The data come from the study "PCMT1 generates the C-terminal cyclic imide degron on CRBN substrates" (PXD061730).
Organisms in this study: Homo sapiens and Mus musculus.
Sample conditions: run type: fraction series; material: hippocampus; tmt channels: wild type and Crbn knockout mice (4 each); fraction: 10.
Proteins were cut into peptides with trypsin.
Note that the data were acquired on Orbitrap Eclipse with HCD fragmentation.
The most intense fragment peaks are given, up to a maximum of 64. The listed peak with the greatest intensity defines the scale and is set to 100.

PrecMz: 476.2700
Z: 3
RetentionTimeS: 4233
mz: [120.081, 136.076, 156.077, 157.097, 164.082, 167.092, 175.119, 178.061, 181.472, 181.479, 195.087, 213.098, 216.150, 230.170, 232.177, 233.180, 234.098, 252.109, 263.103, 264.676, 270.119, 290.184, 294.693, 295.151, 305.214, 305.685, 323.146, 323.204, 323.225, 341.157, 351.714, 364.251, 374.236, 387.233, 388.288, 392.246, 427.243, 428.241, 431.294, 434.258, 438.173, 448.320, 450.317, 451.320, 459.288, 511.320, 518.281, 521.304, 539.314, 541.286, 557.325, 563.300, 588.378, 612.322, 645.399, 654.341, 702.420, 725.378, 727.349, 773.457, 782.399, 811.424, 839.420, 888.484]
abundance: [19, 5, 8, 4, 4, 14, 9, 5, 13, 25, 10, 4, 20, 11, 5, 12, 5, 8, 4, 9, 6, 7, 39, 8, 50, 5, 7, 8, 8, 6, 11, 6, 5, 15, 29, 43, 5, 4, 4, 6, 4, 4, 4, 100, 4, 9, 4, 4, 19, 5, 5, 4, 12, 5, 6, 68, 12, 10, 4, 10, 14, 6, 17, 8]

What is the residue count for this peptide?
A total of 8 residues.

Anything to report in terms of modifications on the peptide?
Yes. Reportable: a TMTpro tag on the N-terminus, deamidation on N3 and a TMTpro tag on K8.

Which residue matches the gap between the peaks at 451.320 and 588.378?
The two peaks differ by 137.058; this matches histidine (H), residue mass 137.059.

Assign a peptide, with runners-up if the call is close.
(+304.21)-SFN(+0.98)AGGHK(+304.21)
P(correct): 99%

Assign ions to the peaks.
y1+ 451.32, b3+ 654.34, intact tag 305.21, b1+ 392.25, y2++ 294.69, F immonium 120.08, b2+ 539.31, b6+ 839.42, y5++ 387.23, int. GH-CO 167.09, b5+ 782.40, y2+ 588.38, y4+ 702.42, y4++ 351.71, int. GH 195.09, b4+ 725.38, y5+ 773.46, a2+ 511.32, y3++ 323.20, int. GGH 252.11, y6+ 888.48, int. AGGH 323.15, y3+ 645.40, a6+ 811.42, a1+ 364.25, int. FN(+0.98) 263.10, y7++ 518.28, b2-H2O+ 521.30